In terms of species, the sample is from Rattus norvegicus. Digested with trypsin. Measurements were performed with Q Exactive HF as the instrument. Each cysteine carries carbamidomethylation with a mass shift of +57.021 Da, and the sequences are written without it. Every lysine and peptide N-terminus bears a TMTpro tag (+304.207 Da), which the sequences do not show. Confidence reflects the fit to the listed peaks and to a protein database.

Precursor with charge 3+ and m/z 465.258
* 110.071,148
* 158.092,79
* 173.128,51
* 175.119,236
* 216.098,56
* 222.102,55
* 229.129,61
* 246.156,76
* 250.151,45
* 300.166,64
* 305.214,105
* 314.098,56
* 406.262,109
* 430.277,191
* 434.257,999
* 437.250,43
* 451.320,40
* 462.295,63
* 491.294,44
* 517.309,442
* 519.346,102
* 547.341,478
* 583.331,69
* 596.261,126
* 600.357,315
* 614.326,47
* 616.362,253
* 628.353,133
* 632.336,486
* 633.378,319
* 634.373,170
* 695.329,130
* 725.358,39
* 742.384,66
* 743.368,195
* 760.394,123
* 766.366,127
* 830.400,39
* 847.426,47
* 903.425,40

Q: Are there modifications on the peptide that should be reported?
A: Nope.

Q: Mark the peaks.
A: 434.26 [b(1)], 632.34 [y(6)], 547.34 [b(2)], 517.31 [y(5)], 616.36 [b(3)-H2O], 175.12 [y(1)], 743.37 [y(7)-NH3], 430.28 [y(4)], 634.37 [b(3)], 760.39 [y(7)], 406.26 [a(1)], 305.21 [tag ion], 519.35 [a(2)], 158.09 [y(1)-NH3], 246.16 [y(2)], 742.38 [y(7)-H2O], 300.17 [y(3)-NH3], 229.13 [y(2)-NH3], 216.10 [SQ internal], 847.43 [y(8)], 614.33 [y(6)-H2O], 250.15 [y(5)-H2O++], 830.40 [y(8)-NH3]

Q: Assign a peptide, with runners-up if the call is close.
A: EISQDSLAAR
Est. probability: 99%
Lower-ranked matches: none

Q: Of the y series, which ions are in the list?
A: y1, y2, y4, y5, y6, y7 and y8.

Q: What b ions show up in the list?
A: b1, b2 and b3.